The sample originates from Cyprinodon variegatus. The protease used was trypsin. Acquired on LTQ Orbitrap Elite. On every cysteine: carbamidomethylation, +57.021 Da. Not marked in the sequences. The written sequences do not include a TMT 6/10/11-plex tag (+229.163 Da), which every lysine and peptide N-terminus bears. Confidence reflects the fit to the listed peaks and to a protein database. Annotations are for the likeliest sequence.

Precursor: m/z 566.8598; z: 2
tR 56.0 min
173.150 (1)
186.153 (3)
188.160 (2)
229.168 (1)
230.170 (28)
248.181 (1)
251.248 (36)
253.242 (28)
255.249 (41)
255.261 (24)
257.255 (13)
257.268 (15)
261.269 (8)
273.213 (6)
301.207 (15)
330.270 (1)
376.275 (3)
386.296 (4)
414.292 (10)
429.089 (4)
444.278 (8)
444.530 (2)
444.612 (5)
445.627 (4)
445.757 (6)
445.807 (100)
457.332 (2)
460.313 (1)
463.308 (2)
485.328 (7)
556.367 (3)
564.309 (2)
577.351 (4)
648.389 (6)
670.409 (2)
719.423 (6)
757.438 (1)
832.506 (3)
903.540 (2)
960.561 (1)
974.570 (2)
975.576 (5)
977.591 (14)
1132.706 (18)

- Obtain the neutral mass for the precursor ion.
  Multiplying (m/z − 1.00728) by 2 gives a neutral mass of 1131.705 Da.

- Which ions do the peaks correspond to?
  m/z 230.170: whole tag
m/z 273.213: a1
m/z 301.207: b1
m/z 376.275: y1
m/z 386.296: a2
m/z 414.292: b2
m/z 457.332: a3
m/z 463.308: y2
m/z 485.328: b3
m/z 556.367: b4
m/z 577.351: y3
m/z 648.389: y4
m/z 670.409: b5
m/z 719.423: y5
m/z 757.438: b6
m/z 832.506: y6
m/z 1132.706: p

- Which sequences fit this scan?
  AIAANSK
Probability: 99%
Not ruled out: n/a

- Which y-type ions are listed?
  y1, y2, y3, y4, y5 and y6.

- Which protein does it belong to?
  ER lipid raft associated 2 (ERLIN2, A0A3Q2DMK1), residues 318 to 324; it is shared, with other genes numbering 1.

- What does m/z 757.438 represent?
  The ion b6 gives the peak at m/z 757.438; it corresponds to the first 6 residues (AIAANS), charge 1+.